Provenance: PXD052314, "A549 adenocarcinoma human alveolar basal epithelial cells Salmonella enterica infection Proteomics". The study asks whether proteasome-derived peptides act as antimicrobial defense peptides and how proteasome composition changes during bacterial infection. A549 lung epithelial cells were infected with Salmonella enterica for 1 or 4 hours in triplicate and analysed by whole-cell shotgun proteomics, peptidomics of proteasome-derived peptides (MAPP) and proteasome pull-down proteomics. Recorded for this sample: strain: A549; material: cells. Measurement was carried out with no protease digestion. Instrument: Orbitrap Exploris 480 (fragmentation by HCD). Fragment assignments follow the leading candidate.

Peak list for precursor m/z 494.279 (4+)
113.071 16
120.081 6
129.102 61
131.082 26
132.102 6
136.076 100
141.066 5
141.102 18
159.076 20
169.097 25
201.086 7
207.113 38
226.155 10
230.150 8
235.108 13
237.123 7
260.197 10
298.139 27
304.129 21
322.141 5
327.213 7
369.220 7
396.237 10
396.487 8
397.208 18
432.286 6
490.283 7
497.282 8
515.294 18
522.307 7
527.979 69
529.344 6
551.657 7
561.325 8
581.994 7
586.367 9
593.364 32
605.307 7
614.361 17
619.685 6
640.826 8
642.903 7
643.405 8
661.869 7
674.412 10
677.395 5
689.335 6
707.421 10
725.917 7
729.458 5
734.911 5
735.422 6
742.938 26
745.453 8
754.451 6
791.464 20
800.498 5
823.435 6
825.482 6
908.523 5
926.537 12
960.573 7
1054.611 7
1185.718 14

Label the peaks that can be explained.
mz,ion
132.102,y1 +L
260.197,y2 +K
432.286,y4 +AT
561.325,y5 +E
674.412,y6 +L
960.573,y9 +SKA
1185.718,y11 +PK
593.364,y11++
642.903,y12++ +V
707.421,y13++ +E
742.938,y14++ +A
791.464,y15++ +P
527.979,y15+++
551.657,y16+++ +A
908.523,y17++ +Y
159.076,b2 +GT
322.141,b3 +Y
141.066,b2-H2O
304.129,b3-H2O
131.082,a2
141.102,AP-CO internal
169.097,AP internal
201.086,AE internal
207.113,YA-CO internal
226.155,PK internal
230.150,TK internal
235.108,YA internal
298.139,PAE internal
397.208,PAEV internal
136.076,imm Y
643.405,y12++ 13C

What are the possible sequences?
GTYAPAEVPKSKALEATKL
Estimated probability: 0.99

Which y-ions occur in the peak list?
y1, y2, y4, y5, y6, y9, y11, y12, y13, y14, y15, y16 and y17.

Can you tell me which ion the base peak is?
m/z 136.076 = imm Y; the immonium ion of tyrosine.